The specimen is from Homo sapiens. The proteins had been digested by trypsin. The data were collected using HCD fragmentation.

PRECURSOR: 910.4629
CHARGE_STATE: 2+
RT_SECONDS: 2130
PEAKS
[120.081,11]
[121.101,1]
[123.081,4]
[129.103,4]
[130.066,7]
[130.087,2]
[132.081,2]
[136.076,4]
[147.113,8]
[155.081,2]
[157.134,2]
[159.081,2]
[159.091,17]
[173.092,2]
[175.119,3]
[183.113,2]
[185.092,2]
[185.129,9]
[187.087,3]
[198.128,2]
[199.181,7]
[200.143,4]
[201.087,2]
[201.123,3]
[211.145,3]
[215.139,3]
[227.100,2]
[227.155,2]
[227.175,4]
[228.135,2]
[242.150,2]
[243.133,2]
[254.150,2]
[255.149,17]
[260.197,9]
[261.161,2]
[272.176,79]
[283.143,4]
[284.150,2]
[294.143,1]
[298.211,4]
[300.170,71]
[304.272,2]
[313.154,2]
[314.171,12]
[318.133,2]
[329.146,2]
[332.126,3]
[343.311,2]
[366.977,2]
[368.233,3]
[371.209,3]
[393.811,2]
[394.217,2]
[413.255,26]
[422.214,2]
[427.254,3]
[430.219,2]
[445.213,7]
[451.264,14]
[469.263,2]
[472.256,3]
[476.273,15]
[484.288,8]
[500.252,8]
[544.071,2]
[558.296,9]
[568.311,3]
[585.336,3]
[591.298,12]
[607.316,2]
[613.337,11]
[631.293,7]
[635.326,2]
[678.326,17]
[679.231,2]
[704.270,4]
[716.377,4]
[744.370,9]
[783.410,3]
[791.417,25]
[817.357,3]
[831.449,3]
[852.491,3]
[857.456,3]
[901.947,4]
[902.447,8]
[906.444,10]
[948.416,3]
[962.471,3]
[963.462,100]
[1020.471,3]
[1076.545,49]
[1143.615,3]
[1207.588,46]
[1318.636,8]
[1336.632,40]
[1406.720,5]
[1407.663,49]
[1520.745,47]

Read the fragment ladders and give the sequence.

Precursor: m/z 910.4629; charge: 2+; neutral mass: 1818.911 Da.

y series read C-terminus first; origin at water plus a proton (19.018):
y1 147.113: +128.095 = K
y2 260.197: +113.084 = L/I
y4 476.273: +216.076 = perhaps D + T, or E + S (order unknown)
y5 591.298: +115.025 = D
y6 678.326: +87.028 = S
y7 791.417: +113.091 = L/I
y8 906.444: +115.027 = D
y9 963.462: +57.018 = G
y10 1076.545: +113.083 = L/I
y11 1207.588: +131.043 = M
y12 1336.632: +129.044 = E
y13 1407.663: +71.031 = A
y14 1520.745: +113.082 = L/I
Step from the final y ion to the whole peptide (MH+): 299.17 = perhaps L/I + W (order unknown)

b ions, from the N-terminus, starting at a proton (1.007):
b2 300.170: +299.163 = perhaps L/I + W (order unknown)
b3 413.255: +113.085 = L/I
b4 484.288: +71.033 = A
b5 613.337: +129.049 = E
b6 744.370: +131.033 = M
b7 857.456: +113.086 = L/I

That gives [299.163]LAEMLGDLSD[216.076]LK; these steps do not settle the rest. I and L are not distinguished.

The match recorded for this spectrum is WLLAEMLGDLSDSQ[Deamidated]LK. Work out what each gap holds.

299.163 Da is WL, whose residues add up to 299.163.
216.076 Da is SQ[Deamidated], whose residues add up to 216.075.
Calculated mass 1818.907 Da; observed 1818.911 Da.

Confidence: 99%
Explained peaks: 129.103 y1-H2O; 130.087 y1-NH3; 147.113 y1; 157.134 int(LA-CO); 159.091 Imm-W; 173.092 int(AE-CO); 183.113 int(LS-H2O); 185.129 int(LA); 199.181 int(LL-CO); 201.087 int(AE); 201.123 int(LS); 215.139 int(Q[Deamidated]L-CO); 227.175 int(LL); 243.133 int(Q[Deamidated]L); 260.197 y2; 272.176 a2; 298.211 int(LLA); 300.170 b2; 314.171 int(LAE); 332.126 int(AEM); 413.255 b3; 427.254 int(LLAE); 445.213 y8-NH3²⁺; 476.273 y4; 484.288 b4; 585.336 a5; 591.298 y5; 613.337 b5; 678.326 y6; 716.377 a6; 744.370 b6; 791.417 y7; 857.456 b7; 901.947 precursor-NH3²⁺; 902.447 precursor-NH3²⁺+i; 906.444 y8; 963.462 y9; 1076.545 y10; 1207.588 y11; 1318.636 y12-H2O; 1336.632 y12; 1407.663 y13; 1520.745 y14